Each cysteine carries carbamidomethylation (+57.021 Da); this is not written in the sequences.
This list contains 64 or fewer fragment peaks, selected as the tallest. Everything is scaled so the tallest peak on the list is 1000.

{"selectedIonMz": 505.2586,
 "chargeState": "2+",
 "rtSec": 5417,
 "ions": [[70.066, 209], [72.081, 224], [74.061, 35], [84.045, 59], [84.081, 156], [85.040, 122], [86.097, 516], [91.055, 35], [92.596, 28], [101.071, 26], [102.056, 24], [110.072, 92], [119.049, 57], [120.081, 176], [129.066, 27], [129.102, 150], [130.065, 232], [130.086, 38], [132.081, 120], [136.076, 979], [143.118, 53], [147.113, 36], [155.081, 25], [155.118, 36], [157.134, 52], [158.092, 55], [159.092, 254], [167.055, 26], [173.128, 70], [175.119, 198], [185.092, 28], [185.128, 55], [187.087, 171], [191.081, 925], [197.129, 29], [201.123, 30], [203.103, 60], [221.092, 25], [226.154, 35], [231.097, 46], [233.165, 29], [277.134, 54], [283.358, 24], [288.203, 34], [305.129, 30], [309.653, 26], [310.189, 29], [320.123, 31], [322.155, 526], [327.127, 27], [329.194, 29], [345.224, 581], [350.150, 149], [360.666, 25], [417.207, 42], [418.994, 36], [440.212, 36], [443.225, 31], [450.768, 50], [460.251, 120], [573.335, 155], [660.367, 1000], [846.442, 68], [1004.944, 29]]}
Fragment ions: 175.119 y1, 288.203 y2, 345.224 y3, 460.251 y4, 573.335 y5, 660.367 y6, 846.442 y7, 350.150 b2, 158.092 y1-NH3, 443.225 y4-NH3, 322.155 a2, 173.128 int SI-CO, 201.123 int SI, 86.097 immonium L/I, 136.076 immonium Y, 159.092 immonium W
Matches:
1. YWSIDGLR: high
Formula: C47H68N12O13 | Mass error: -0.2 ppm | Intensity explained: 55% | Bonds covered: 7 of 7

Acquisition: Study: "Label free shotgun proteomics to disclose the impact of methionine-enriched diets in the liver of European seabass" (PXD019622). Sampled organism(s): Dicentrarchus labrax. Sample details: material: liver; time: 85 days of feeding. Proteins were digested with trypsin. The peptides were measured on Q Exactive.